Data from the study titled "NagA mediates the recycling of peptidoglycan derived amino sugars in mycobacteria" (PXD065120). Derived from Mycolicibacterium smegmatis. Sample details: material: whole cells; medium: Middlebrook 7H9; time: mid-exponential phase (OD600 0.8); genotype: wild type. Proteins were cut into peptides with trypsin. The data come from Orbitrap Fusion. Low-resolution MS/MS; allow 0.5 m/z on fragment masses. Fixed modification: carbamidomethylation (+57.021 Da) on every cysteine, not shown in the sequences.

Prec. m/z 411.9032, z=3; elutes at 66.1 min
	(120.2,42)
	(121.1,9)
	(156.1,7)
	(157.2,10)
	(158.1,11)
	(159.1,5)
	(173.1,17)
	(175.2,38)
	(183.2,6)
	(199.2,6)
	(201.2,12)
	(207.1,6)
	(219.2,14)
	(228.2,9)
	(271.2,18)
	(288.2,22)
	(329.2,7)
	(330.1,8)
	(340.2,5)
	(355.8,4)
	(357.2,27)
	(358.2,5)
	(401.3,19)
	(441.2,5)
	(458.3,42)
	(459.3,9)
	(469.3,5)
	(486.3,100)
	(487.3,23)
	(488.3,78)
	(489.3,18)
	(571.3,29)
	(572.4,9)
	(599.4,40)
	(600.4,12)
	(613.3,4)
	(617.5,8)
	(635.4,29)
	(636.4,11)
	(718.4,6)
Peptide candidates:
1) RAEELFSLLR | confident, 99%
Modifications: none
Elemental formula: C55H92N16O16
Theoretical neutral mass: 1232.6877 Da
Explained intensity: 79%
Bond coverage: 8 of 9
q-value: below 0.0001
Protein match: ATP synthase gamma chain (atpG, A0R201)
Residues: 99-108
Stretches of unproven order: R1-A2
Fragment annotation: 175.2 is y1 +R, 288.2 is y2 +L, 401.3 is y3 +L, 201.2 is y3^2+, 488.3 is y4 +S, 635.4 is y5 +F, 228.2 is b2 +RA, 357.2 is b3 +E, 486.3 is b4 +E, 599.4 is b5 +L, 157.2 is y1-H2O, 158.1 is y1-NH3, 271.2 is y2-NH3, 340.2 is b3-NH3, 469.3 is b4-NH3, 329.2 is a3, 458.3 is a4, 120.2 is F immonium, 358.2 is b3 M+1, 487.3 is b4 M+1, 489.3 is y4 M+1, 600.4 is b5 M+1, 636.4 is y5 M+1